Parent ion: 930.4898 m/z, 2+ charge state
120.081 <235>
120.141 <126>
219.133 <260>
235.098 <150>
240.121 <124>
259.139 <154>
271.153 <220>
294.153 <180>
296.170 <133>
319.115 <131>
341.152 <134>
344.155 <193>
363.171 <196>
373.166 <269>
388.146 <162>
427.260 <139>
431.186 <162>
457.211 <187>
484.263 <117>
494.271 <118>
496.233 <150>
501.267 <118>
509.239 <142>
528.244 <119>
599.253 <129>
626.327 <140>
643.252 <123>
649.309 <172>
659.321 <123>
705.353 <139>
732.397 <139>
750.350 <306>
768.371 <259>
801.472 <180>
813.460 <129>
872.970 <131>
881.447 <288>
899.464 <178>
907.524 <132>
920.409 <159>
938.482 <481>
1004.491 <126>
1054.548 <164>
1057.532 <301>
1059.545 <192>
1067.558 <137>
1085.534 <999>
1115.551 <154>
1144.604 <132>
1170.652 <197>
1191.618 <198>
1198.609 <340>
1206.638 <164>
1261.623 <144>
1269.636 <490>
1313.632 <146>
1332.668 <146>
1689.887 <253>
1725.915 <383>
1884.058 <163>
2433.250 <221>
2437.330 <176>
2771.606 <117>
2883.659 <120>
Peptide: VGHSQGTTIGFIAFSQIP
Certainty: 0.99
Not ruled out: none in contention
PTMs: none
Mass error: +3.9 ppm
Explained intensity: 38%
Bond coverage: 9 of 17
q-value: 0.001
Protein's organism: Homo sapiens
Observed mass: 1858.965 Da
Stretches of unproven order: V1-H3, S4-Q5, G6-T8, F14-I17
Annotation: 1085.534 (b11), 1269.636 (b13), 938.482 (b10), 1198.609 (b12), 750.350 (b8-H2O), 1057.532 (a11), 881.447 (b9), 768.371 (b8), 120.081 (F immonium), 363.171 (b4-H2O), 294.153 (b3), 649.309 (b7-H2O), 509.239 (b5), 626.327 (b13-H2O++), 1067.558 (b11-H2O), 872.970 (b17++)

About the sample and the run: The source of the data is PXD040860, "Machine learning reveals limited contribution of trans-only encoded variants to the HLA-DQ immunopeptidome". Biological source: Homo sapiens. Experimental condition: run type: fraction series; strain: IHW09052; material: HLA-homozygous B lymphoblastoid cells; medium: RPMI with 15% fetal bovine serum and sodium pyruvate; extract: HLA-DQ-bound peptides (SPVL3 antibody affinity eluate); fraction: RP-HPLC fraction 26. Note that the peptides were measured with no protease digestion. For these measurements the instrument was TripleTOF 5600.